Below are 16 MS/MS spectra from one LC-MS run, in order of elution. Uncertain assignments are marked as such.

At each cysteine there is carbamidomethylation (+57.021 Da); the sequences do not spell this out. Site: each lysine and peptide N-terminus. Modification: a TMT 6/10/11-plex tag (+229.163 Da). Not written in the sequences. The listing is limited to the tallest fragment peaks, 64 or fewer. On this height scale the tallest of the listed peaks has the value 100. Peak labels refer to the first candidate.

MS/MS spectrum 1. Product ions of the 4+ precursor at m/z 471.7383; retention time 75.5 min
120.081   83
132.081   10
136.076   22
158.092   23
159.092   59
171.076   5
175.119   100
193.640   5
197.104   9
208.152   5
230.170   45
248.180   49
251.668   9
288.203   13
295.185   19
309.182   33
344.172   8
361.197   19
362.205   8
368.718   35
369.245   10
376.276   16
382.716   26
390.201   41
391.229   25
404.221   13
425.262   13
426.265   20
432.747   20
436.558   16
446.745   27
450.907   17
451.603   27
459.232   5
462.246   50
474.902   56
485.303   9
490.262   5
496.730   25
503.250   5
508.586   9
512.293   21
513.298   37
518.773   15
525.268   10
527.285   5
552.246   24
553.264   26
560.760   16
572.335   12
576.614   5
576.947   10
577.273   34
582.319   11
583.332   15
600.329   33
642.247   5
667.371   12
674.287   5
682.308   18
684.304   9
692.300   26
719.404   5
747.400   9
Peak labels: imm. F = 120.081; y1-NH3 = 158.092; imm. W = 159.092; y1 = 175.119; b1^2 = 193.640; intact tag = 230.170; b4^2 = 309.182; y2-NH3 = 344.172; y2 = 361.197; b5^2 = 382.716; b2-NH3 = 426.265; b10^3 = 436.558; b6^2 = 446.745; y3 = 462.246; b11^3 = 474.902; b7^2 = 490.262; y8^2 = 496.730; b12^3 = 508.586; b3-NH3 = 513.298; b8^2 = 518.773; y9-NH3^2 = 552.246; y9^2 = 560.760; y4 = 577.273; b4-NH3 = 600.329; y5-H2O = 674.287; y5 = 692.300; b5-NH3 = 747.400
Proposed sequence: RGSSFQSGRDDTWR 0.99
PTMs: only the fixed ones | Mass error: +0.2 ppm | Bonds covered: 11 of 13 | Species: Homo sapiens
Likely co-fragmented peptide: CYEM[Oxidation]ASHLR [z=3] - y2 = 288.203; y3 = 425.262; y4 = 512.293; b2 = 553.264; y5 = 583.332; b3 = 682.308

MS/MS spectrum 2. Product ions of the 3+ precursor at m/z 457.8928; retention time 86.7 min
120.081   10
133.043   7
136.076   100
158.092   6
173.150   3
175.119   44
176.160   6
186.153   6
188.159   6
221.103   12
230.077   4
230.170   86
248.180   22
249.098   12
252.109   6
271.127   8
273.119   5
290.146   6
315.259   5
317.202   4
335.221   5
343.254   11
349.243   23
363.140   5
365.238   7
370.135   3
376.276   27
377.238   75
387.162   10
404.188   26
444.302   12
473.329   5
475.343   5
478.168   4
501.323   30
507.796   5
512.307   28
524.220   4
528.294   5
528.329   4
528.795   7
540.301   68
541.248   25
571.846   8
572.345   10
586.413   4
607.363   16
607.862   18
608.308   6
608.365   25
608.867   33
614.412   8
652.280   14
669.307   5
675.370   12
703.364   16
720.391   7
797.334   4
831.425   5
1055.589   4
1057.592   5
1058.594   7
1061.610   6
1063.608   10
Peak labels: imm. F = 120.081; imm. Y = 136.076; y1-NH3 = 158.092; y1 = 175.119; internal ND = 230.077; intact tag = 230.170; internal HN = 252.109; y4^2 = 271.127; y2-NH3 = 273.119; y2 = 290.146; a1 = 349.243; b1 = 377.238; y3-NH3 = 387.162; y3 = 404.188; a2 = 512.307; y4-NH3 = 524.220; b2 = 540.301; y4 = 541.248; y5-NH3 = 652.280; y5 = 669.307; a3 = 675.370; b3 = 703.364; b4 = 831.425
Proposed sequence: FYYQHNDR 0.99
PTMs: only the fixed ones | Mass error: -0.3 ppm | Bonds covered: 7 of 7 | Species: Homo sapiens

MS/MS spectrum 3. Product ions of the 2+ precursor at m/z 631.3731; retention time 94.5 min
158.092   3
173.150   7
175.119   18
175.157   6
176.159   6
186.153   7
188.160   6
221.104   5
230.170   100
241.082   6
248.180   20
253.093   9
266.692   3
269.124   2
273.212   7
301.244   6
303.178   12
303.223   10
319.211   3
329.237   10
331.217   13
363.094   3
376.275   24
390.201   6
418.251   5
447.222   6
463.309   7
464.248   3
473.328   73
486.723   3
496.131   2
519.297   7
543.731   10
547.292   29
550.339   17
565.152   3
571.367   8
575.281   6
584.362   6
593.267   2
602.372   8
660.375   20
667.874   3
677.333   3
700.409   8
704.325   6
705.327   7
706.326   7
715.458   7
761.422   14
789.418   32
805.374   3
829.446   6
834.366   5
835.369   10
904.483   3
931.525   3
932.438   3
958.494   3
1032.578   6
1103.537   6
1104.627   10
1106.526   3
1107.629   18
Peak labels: intact tag = 230.170; a1 = 303.223; b1 = 331.217; y1 = 376.275; b2 = 418.251; y2 = 473.328; a3 = 519.297; b3 = 547.292; y3-H2O = 584.362; y3 = 602.372; b4 = 660.375; y4 = 715.458; a5 = 761.422; b5 = 789.418; y6 = 931.525
Proposed sequence: TSEIEPK 0.99
PTMs: only the fixed ones | Mass error: -1.2 ppm | Bonds covered: 6 of 6 | Species: Homo sapiens

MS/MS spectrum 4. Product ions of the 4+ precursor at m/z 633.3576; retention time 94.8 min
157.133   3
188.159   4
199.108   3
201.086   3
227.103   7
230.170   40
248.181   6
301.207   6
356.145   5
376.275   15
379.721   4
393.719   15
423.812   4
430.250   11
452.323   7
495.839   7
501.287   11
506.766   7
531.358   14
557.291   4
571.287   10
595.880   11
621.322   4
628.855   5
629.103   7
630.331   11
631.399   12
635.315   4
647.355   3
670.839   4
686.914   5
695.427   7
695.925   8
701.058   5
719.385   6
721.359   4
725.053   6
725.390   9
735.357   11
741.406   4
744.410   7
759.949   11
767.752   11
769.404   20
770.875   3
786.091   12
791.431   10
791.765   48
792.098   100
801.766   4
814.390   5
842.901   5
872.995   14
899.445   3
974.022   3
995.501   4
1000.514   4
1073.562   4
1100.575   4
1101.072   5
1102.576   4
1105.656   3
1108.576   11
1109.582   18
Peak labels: internal PE-CO = 199.108; internal EA = 201.086; internal PE = 227.103; intact tag = 230.170; b1 = 301.207; internal PEE = 356.145; y1 = 376.275; b5^2 = 393.719; y3^2 = 423.812; b2 = 430.250; y4^2 = 452.323; y5^2 = 495.839; b3 = 501.287; b7^2 = 506.766; y6^2 = 531.358; b8^2 = 571.287; y7^2 = 595.880; p-H2O^4 = 628.855; p-NH3^4 = 629.103; b4 = 630.331; y8^2 = 631.399; b9^2 = 635.315; b10^2 = 670.839; y9-NH3^2 = 686.914; y9^2 = 695.427; y9^2+i = 695.925; y15^3 = 701.058; b11^2 = 735.357; y10^2 = 759.949; b5-NH3 = 769.404; b12^2 = 770.875; b13^2 = 814.390; b14^2 = 842.901; y12^2 = 872.995; b15^2 = 899.445; b7-NH3 = 995.501
Proposed sequence: AEAERPEEQAEASGLKK 0.99
PTMs: only the fixed ones | Mass error: +0.2 ppm | Bonds covered: 15 of 16 | Species: Homo sapiens

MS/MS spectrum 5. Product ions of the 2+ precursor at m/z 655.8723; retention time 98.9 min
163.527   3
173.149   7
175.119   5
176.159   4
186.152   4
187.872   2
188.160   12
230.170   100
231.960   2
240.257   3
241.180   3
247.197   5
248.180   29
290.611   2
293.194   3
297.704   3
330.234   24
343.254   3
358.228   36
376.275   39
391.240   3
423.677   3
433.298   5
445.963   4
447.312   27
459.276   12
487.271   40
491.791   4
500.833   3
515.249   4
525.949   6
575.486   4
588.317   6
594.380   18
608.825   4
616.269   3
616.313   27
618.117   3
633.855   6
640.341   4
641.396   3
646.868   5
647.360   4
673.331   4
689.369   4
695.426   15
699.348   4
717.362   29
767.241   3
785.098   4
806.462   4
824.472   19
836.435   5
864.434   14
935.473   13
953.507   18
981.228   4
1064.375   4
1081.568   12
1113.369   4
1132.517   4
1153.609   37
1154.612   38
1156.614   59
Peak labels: intact tag = 230.170; a1 = 330.234; b1 = 358.228; y1 = 376.275; y2 = 447.312; a2 = 459.276; b2 = 487.271; a3 = 588.317; y3 = 594.380; b3 = 616.313; p-H2O^2 = 646.868; p-NH3^2 = 647.360; a4 = 689.369; y4 = 695.426; b4-H2O = 699.348; b4 = 717.362; y5-H2O = 806.462; y5 = 824.472; a5 = 836.435; b5 = 864.434; b6 = 935.473; y6 = 953.507
Proposed sequence: QEETFAK 0.99
PTMs: only the fixed ones | Mass error: +1.3 ppm | Bonds covered: 6 of 6 | Species: Homo sapiens

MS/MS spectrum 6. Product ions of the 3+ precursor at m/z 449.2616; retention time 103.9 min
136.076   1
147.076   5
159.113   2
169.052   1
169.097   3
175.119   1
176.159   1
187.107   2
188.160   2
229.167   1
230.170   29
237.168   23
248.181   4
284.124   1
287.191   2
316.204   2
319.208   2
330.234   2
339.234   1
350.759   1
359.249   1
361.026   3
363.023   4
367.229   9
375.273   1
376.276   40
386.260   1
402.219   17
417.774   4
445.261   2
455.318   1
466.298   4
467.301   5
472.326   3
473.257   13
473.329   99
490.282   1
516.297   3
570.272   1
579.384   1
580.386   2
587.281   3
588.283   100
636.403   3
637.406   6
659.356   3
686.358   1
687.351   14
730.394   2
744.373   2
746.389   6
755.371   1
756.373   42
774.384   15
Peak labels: internal VS-CO = 159.113; internal VS-H2O = 169.097; internal VS = 187.107; intact tag = 230.170; y2^2 = 237.168; b1 = 287.191; y1-NH3 = 359.249; y1 = 376.276; b2 = 402.219; a3 = 445.261; y2-H2O = 455.318; b3 = 473.257; y2 = 473.329; b4-H2O = 570.272; b4 = 588.283; a5 = 659.356; b5 = 687.351; a6 = 746.389; b6-H2O = 756.373; b6 = 774.384
Proposed sequence: GDADVSVPK 0.99
PTMs: only the fixed ones | Mass error: -1.9 ppm | Bonds covered: 8 of 8 | Species: Homo sapiens

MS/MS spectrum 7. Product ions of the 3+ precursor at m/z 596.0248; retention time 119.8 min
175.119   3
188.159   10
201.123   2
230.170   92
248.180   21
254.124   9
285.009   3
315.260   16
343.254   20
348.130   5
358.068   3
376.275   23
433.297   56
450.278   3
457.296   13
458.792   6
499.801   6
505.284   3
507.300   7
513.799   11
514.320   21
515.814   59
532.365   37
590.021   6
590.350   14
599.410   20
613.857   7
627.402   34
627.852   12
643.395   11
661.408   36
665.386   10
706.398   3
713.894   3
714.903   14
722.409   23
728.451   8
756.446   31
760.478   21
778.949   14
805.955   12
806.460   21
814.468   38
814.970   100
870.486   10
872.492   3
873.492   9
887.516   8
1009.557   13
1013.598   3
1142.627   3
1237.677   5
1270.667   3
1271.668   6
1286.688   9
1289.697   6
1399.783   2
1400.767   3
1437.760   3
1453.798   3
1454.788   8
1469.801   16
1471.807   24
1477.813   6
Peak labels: intact tag = 230.170; a1 = 315.260; b1 = 343.254; y1 = 376.275; y2 = 433.297; y6-NH3^2 = 450.278; b2 = 457.296; y6^2 = 458.792; b7-NH3^2 = 505.284; y7-NH3^2 = 507.300; b7^2 = 513.799; b3 = 514.320; y7^2 = 515.814; y3 = 532.365; p-H2O^3 = 590.021; p-NH3^3 = 590.350; a4 = 599.410; b4 = 627.402; b9^2 = 627.852; y4-H2O = 643.395; y4 = 661.408; y10^2 = 665.386; y11-NH3^2 = 713.894; y11^2 = 722.409; a5 = 728.451; b5 = 756.446; y5 = 760.478; b6 = 870.486; b7-NH3 = 1009.557; y7-NH3 = 1013.598; y8-NH3 = 1142.627; b9-NH3 = 1237.677
Proposed sequence: LNGLENRVEVGK 0.99
PTMs: only the fixed ones | Mass error: +0.6 ppm | Bonds covered: 11 of 11 | Species: Homo sapiens

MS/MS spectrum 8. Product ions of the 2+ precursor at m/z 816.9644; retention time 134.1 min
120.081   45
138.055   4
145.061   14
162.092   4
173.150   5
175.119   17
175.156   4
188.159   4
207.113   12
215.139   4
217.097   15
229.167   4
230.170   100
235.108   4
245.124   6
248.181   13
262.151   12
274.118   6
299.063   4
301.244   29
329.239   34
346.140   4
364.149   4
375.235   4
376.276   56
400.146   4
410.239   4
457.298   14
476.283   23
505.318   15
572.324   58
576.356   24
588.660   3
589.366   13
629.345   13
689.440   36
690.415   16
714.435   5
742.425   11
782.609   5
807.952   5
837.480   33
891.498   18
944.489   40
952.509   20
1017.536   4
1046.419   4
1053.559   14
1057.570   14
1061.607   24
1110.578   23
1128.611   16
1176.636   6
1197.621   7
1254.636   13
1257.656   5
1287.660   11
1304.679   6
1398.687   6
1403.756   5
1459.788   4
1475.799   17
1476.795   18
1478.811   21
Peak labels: intact tag = 230.170; a1 = 301.244; b1 = 329.239; y1 = 376.276; b2 = 457.298; y2 = 505.318; b3 = 572.324; y3 = 576.356; b4 = 629.345; y4 = 689.440; a5 = 714.435; b5 = 742.425; p-H2O^2 = 807.952; y6 = 891.498; b7 = 944.489; b8 = 1057.570; y8 = 1061.607; b9 = 1128.611; y9 = 1176.636; b10 = 1257.656; y10-NH3 = 1287.660; y10 = 1304.679
Proposed sequence: VQDGLSDIAEK 0.99
PTMs: only the fixed ones | Mass error: +0.4 ppm | Bonds covered: 9 of 10 | Species: Homo sapiens

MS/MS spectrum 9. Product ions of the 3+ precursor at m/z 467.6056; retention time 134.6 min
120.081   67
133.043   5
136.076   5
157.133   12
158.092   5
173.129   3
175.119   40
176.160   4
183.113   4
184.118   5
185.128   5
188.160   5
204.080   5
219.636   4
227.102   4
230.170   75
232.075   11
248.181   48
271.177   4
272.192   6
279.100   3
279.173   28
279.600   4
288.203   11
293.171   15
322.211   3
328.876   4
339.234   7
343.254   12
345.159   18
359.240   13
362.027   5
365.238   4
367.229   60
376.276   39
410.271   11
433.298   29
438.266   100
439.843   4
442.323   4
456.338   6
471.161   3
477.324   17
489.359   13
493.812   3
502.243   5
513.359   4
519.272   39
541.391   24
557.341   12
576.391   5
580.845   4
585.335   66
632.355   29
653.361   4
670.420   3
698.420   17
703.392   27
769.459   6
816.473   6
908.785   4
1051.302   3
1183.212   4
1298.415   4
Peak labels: imm. F = 120.081; imm. C(cam) = 133.043; internal LA-CO = 157.133; y1-NH3 = 158.092; y1 = 175.119; b1^2 = 184.118; internal LA = 185.128; internal CA-CO = 204.080; b2^2 = 219.636; intact tag = 230.170; internal CA = 232.075; y2-NH3 = 271.177; y2 = 288.203; b3^2 = 293.171; a1 = 339.234; internal ALC = 345.159; y3 = 359.240; b1 = 367.229; a2 = 410.271; b2 = 438.266; y4-NH3 = 502.243; y4 = 519.272; a3 = 557.341; b3 = 585.335; y5 = 632.355; a4 = 670.420; b4 = 698.420; y6 = 703.392; b5 = 769.459; y7 = 816.473
Proposed sequence: HAFLALCALR 0.99
PTMs: only the fixed ones | Mass error: -0.8 ppm | Bonds covered: 9 of 9 | Species: Homo sapiens

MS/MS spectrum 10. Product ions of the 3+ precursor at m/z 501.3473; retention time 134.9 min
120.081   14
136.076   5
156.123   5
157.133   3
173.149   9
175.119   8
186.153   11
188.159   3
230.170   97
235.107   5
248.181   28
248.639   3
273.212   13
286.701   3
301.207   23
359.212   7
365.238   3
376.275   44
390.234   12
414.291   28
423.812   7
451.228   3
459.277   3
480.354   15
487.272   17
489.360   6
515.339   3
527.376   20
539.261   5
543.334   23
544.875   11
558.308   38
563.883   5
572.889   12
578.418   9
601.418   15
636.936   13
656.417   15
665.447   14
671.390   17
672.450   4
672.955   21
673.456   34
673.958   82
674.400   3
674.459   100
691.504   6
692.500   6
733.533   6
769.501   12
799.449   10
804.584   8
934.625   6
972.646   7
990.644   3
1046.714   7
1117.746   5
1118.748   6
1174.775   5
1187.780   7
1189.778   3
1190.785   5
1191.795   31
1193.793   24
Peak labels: intact tag = 230.170; a1 = 273.212; b1 = 301.207; y1 = 376.275; b2 = 414.291; y3^2 = 423.812; y4^2 = 480.354; a3 = 515.339; b3 = 543.334; y5^2 = 544.875; b6^2 = 563.883; y6^2 = 601.418; b4 = 656.417; y2 = 733.533; b5 = 769.501
Proposed sequence: ALELIKK 0.60 / ALELLKK 0.20 / AIELLKK 0.15
The sequence fits with Ile and with Leu.

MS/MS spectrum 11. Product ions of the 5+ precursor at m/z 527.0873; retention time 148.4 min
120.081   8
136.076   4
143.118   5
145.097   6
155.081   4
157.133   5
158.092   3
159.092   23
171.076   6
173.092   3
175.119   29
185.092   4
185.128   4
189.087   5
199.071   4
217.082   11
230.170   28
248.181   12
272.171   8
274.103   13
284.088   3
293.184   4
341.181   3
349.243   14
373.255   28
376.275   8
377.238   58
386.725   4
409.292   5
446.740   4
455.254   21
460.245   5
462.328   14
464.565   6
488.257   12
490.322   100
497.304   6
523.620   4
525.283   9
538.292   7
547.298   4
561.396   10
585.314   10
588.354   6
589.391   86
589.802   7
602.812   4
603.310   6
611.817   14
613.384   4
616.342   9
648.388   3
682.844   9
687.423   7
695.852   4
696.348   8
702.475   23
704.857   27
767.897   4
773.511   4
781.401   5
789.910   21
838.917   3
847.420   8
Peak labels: imm. F = 120.081; internal AT-CO = 145.097; internal AT-H2O = 155.081; internal LA-CO = 157.133; y1-NH3 = 158.092; imm. W = 159.092; internal AT = 173.092; y1 = 175.119; internal LA = 185.128; internal TD-CO = 189.087; internal TD-H2O = 199.071; internal TD = 217.082; intact tag = 230.170; internal TDG = 274.103; a1 = 349.243; y3 = 373.255; b1 = 377.238; y6^2 = 386.725; y7-NH3^2 = 446.740; y7^2 = 455.254; a2 = 462.328; b2 = 490.322; a3 = 561.396; b3 = 589.391; y5 = 616.342; b4 = 702.475; b5 = 773.511
Proposed sequence: FLVLATDGLWETM[Oxidation]HRQDVVR 0.90
PTMs: oxidation on M13 | Mass error: +6.0 ppm | Bonds covered: 10 of 19 | Species: Homo sapiens

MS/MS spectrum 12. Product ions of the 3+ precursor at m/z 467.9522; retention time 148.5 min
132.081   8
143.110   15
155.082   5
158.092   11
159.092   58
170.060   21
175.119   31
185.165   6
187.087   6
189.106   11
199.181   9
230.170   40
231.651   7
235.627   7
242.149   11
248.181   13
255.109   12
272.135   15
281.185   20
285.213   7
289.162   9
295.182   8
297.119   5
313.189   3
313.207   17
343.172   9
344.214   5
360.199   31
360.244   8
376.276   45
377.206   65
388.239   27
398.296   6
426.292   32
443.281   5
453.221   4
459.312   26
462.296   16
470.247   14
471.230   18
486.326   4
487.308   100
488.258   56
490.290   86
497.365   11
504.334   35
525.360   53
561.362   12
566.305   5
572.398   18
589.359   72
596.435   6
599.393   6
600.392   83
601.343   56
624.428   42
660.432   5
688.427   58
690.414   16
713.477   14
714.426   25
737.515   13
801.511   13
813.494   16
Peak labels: y1-NH3 = 158.092; y1 = 175.119; intact tag = 230.170; internal LQ = 242.149; y2-NH3 = 272.135; y2 = 289.162; internal LQA = 313.189; y3-NH3 = 343.172; y3 = 360.199; b1 = 377.206; b2-CH4SO = 426.292; a2 = 462.296; y4-H2O = 470.247; y4-NH3 = 471.230; y4 = 488.258; b2 = 490.290; b3-CH4SO = 525.360; a3 = 561.362; b3 = 589.359; y5 = 601.343; b4-CH4SO = 624.428; a4 = 660.432; b4 = 688.427; y6 = 714.426; b5-CH4SO = 737.515; b5 = 801.511; y7 = 813.494
Proposed sequence: M[Oxidation]LVVLLQANR 0.99
PTMs: oxidation on M1 | Mass error: -2.0 ppm | Bonds covered: 9 of 9 | Species: Homo sapiens

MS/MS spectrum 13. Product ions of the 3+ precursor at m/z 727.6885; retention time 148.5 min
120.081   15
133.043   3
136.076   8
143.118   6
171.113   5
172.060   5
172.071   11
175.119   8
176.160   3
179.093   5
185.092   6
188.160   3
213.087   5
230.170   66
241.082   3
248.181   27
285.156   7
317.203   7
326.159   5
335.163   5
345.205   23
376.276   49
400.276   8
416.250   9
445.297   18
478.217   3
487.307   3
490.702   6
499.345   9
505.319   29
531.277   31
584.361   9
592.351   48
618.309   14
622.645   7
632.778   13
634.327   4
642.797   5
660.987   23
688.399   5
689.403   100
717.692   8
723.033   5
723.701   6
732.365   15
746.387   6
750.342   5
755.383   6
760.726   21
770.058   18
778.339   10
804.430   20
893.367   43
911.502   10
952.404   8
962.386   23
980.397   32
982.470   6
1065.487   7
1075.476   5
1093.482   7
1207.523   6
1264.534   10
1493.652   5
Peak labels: imm. C(cam) = 133.043; internal GL-CO = 143.118; internal GL = 171.113; internal NG = 172.071; internal PS = 185.092; internal DP = 213.087; intact tag = 230.170; internal LNG = 285.156; y4^2 = 345.205; y1 = 376.276; b1 = 416.250; y2-H2O = 487.307; y2 = 505.319; b2 = 531.277; y3 = 592.351; b3 = 618.309; y4 = 689.403; a4 = 750.342; b4 = 778.339; y5 = 804.430; b5 = 893.367; a6 = 952.404; b6-H2O = 962.386; b6 = 980.397; a7 = 1065.487; b7-H2O = 1075.476; b7 = 1093.482; b8 = 1207.523
Proposed sequence: WDSCDSLNGLDPSEK 0.99
PTMs: only the fixed ones | Mass error: -1.1 ppm | Bonds covered: 13 of 14 | Species: Homo sapiens

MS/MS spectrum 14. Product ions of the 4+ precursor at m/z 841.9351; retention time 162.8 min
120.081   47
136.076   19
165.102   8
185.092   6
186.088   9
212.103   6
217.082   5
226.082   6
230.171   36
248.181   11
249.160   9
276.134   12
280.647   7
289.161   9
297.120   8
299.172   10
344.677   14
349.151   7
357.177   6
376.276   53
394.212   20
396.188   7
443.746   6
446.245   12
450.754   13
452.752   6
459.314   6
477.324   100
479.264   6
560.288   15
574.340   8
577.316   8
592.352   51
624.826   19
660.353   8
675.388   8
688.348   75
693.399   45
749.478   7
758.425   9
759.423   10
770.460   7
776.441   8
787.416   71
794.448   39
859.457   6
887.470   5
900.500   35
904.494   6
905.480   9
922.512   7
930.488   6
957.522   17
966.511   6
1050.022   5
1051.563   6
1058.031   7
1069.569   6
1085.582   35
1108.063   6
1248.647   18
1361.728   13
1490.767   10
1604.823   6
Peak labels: imm. F = 120.081; imm. Y = 136.076; internal GQ = 186.088; internal TD = 217.082; intact tag = 230.171; internal FQ = 276.134; internal LGQ = 299.172; internal GQY = 349.151; internal IEN = 357.177; y1 = 376.276; b2 = 446.245; y6-H2O^2 = 452.752; y2-H2O = 459.314; y2 = 477.324; b3 = 560.288; y3-H2O = 574.340; y3 = 592.352; a4 = 660.353; y4-H2O = 675.388; b4 = 688.348; y4 = 693.399; a5 = 759.423; y5-H2O = 776.441; b5 = 787.416; y5 = 794.448; b6 = 900.500; y6-H2O = 904.494; y6-NH3 = 905.480; y6 = 922.512; b7 = 957.522; y17-H2O^2 = 1050.022; y7-H2O = 1051.563; y7 = 1069.569; b8 = 1085.582; b9 = 1248.647; b10 = 1361.728; b11 = 1490.767; b12 = 1604.823
Proposed sequence: SENQVLGQYIENLM[Oxidation]SASSVFQTTDTK 0.90
PTMs: oxidation on M14 | Mass error: +6.0 ppm | Bonds covered: 18 of 25 | Species: Homo sapiens

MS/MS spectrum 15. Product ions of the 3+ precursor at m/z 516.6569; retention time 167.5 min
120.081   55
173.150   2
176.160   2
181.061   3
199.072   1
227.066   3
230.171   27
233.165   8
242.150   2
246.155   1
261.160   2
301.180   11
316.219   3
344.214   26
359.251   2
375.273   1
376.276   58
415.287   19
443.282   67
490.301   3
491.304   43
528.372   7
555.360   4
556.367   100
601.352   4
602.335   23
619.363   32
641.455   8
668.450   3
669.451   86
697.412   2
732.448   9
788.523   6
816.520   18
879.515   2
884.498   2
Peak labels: imm. F = 120.081; intact tag = 230.171; internal LF-CO = 233.165; internal LQ = 242.150; y2^2 = 246.155; internal LF = 261.160; y3-H2O^2 = 301.180; a1 = 316.219; b1 = 344.214; y1-NH3 = 359.251; y1 = 376.276; a2 = 415.287; b2 = 443.282; y2 = 491.304; a3 = 528.372; b3 = 556.367; y3-H2O = 601.352; y3-NH3 = 602.335; y3 = 619.363; a4 = 641.455; b4 = 669.451; y4 = 732.448; a5 = 788.523; b5 = 816.520; y5 = 879.515
Proposed sequence: NVLLFLQDK 0.99
PTMs: only the fixed ones | Mass error: +0.0 ppm | Bonds covered: 8 of 8 | Species: Homo sapiens

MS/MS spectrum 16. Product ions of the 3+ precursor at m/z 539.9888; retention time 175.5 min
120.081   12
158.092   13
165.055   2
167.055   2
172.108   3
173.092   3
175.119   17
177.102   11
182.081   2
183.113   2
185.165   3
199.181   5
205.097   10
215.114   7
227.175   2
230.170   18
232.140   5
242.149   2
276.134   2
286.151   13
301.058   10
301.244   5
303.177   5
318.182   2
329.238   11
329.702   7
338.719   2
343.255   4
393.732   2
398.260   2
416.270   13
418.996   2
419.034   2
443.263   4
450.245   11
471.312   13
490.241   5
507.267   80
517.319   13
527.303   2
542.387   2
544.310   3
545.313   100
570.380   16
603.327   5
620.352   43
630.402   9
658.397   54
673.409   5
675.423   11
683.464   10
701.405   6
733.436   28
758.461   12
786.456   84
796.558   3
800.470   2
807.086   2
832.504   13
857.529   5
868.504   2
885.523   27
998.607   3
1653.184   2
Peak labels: imm. F = 120.081; y1-NH3 = 158.092; y1 = 175.119; internal GF-CO = 177.102; internal LL-CO = 199.181; internal GF = 205.097; y2-NH3 = 215.114; internal LL = 227.175; intact tag = 230.170; y2 = 232.140; internal LQ = 242.149; internal GFA = 276.134; y3-NH3 = 286.151; a1 = 301.244; y3 = 303.177; internal LGF = 318.182; b1 = 329.238; b2-H2O = 398.260; b2 = 416.270; y4 = 450.245; y5-NH3 = 490.241; y5 = 507.267; a3 = 517.319; b3-H2O = 527.303; b3 = 545.313; y6-NH3 = 603.327; y6 = 620.352; a4 = 630.402; b4 = 658.397; y7 = 733.436; a5 = 758.461; b5 = 786.456; y8 = 832.504; a6 = 857.529; b6-NH3 = 868.504; b6 = 885.523; b7 = 998.607
Proposed sequence: VSELQVLLGFAGR 0.99
PTMs: only the fixed ones | Mass error: -0.4 ppm | Bonds covered: 12 of 12

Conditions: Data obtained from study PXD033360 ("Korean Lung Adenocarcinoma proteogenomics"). Sample organism: Homo sapiens. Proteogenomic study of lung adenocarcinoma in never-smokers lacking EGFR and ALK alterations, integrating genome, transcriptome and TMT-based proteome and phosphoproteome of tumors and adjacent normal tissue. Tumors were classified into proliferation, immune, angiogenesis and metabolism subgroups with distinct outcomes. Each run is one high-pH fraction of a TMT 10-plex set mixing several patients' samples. Recorded for this sample: material: lung tissue; clinical group: never-smoker lung adenocarcinoma without EGFR or ALK alteration; extract: tryptic peptides, high-pH reversed-phase fraction, global proteome; fraction: 3. enzyme=trypsin. The fragmentation method was HCD, and the measurements were made on Q Exactive.